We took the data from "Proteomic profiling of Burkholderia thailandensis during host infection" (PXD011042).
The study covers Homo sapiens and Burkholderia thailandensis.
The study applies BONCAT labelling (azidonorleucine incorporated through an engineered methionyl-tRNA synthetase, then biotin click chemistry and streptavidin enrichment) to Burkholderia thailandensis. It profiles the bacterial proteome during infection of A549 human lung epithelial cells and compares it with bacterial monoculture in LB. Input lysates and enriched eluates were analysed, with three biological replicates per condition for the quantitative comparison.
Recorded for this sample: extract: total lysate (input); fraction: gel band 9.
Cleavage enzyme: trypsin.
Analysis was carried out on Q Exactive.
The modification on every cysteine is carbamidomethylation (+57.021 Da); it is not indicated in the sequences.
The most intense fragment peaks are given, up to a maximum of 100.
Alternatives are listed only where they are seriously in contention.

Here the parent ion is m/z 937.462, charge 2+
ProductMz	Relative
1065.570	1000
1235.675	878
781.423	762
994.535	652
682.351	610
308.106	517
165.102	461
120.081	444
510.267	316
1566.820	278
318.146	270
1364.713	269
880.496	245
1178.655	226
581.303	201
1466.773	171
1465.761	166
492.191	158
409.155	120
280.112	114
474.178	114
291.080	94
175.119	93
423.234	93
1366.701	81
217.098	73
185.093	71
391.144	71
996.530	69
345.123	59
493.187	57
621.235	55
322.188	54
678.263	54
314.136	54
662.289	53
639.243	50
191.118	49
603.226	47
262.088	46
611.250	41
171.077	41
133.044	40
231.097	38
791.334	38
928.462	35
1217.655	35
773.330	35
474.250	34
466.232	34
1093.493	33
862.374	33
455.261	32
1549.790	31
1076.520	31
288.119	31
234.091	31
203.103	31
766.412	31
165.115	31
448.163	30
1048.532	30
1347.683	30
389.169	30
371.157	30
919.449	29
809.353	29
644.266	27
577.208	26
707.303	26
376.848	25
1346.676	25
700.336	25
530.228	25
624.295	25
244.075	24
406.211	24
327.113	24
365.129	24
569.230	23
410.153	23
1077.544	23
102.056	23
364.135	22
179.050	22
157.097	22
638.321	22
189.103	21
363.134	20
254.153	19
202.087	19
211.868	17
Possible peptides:
1. FCTTEGLANVVTASTFR, probability 99%
Chemical formula: C81H128N22O27S | Protein's organism: Burkholderia thailandensis | Observed mass: 1872.909 Da | Order taken from the database: F1-C2
Matched peaks:
- 175.119: y(1)
- 322.188: y(2)
- 423.234: y(3)
- 510.267: y(4)
- 581.303: y(5)
- 682.351: y(6)
- 781.423: y(7)
- 880.496: y(8)
- 994.535: y(9)
- 1065.570: y(10)
- 1178.655: y(11)
- 1235.675: y(12)
- 1364.713: y(13)
- 1465.761: y(14)
- 1566.820: y(15)
- 308.106: b(2)
- 409.155: b(3)
- 639.243: b(5)
- 809.353: b(7)
- 1093.493: b(10)
- 406.211: y(3)-NH3
- 1048.532: y(10)-NH3
- 1217.655: y(12)-H2O
- 1347.683: y(13)-NH3
- 1549.790: y(15)-NH3
- 391.144: b(3)-H2O
- 492.191: b(4)-H2O
- 621.235: b(5)-H2O
- 678.263: b(6)-H2O
- 791.334: b(7)-H2O
- 862.374: b(8)-H2O
- 280.112: a(2)
- 611.250: a(5)
- 928.462: prec-H2O²⁺
- 185.093: internal-TT-H2O
- 203.103: internal-TT
- 231.097: internal-TE
- 234.091: internal-CT-CO
- 244.075: internal-CT-H2O
- 262.088: internal-CT
- 288.119: internal-TEG
- 345.123: internal-CTT-H2O
- 363.134: internal-CTT
- 389.169: internal-TTEG
- 102.056: immonium E
- 120.081: immonium F
- 133.044: immonium C(cam)
- 1466.773: y(14) 13C